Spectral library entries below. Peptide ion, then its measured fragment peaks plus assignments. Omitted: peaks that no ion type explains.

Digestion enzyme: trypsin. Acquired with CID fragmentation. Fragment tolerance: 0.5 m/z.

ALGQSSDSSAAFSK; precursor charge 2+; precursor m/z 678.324
234.11	139	y2
370.16	106	b4
381.21	200	y3
452.23	180	y4
457.31	100	b5
523.34	85	y5
548.86	189	y11-H2O++
557.63	129	y11++
577.53	576	y12-H2O++
586.38	438	y12++
610.36	130	y6
659.43	263	b7
669.45	369	precursor-H2O++
697.34	176	y7
812.41	246	y8
813.40	82	y8 isotope
899.43	557	y9
900.44	131	y9 isotope
968.47	66	y10-H2O
975.53	117	b11
986.47	999	y10
987.50	341	y10 isotope
1122.53	181	b12
1154.55	65	y12-NH3
1171.57	343	y12
1172.57	140	y12 isotope
Match confidence: 99%

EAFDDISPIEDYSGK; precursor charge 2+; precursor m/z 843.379
445.20	36	b4-H2O
454.25	39	y4
463.23	25	b4
560.18	230	b5-H2O
561.27	45	b5-H2O isotope
569.26	67	y5
578.18	56	b5
663.33	47	a6
673.28	124	b6-H2O
691.35	182	b6
692.37	42	b6 isotope
698.37	79	y6
699.43	29	y6 isotope
743.58	126	y13++
760.32	152	b7-H2O
761.40	29	b7-H2O isotope
778.34	170	b7
779.35	35	b7 isotope
908.47	617	y8
909.50	232	y8 isotope
977.51	25	y9-H2O
988.45	43	b9
995.53	999	y9
996.54	398	y9 isotope
1108.63	137	y10
1109.65	55	y10 isotope
1117.48	26	b10
1223.64	81	y11
1224.62	51	y11 isotope
1338.62	63	y12
1339.72	35	y12 isotope
Match confidence: 99%

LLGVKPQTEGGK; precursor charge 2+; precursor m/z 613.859
199.07	65	a2
227.18	67	b2
261.21	124	y3
284.20	114	b3
355.15	225	a4
383.20	143	b4
500.95	833	y10++
557.28	211	y11++
605.09	307	precursor-H2O++
698.36	81	y7-H2O
716.33	999	y7
717.35	268	y7 isotope
826.40	35	y8-H2O
844.40	474	y8
845.49	182	y8 isotope
966.48	185	b9
967.51	90	b9 isotope
1000.44	274	y10
1001.51	135	y10 isotope
1023.48	31	b10
Match confidence: 99%

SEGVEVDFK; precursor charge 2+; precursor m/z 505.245
189.05	77	a2
217.06	195	b2
294.18	114	y2
345.20	104	a4
373.25	370	b4
409.25	121	y3
496.02	792	precursor-H2O++
637.37	481	y5
716.26	99	b7
736.47	77	y6
793.47	999	y7
794.38	83	y7 isotope
Match confidence: 99%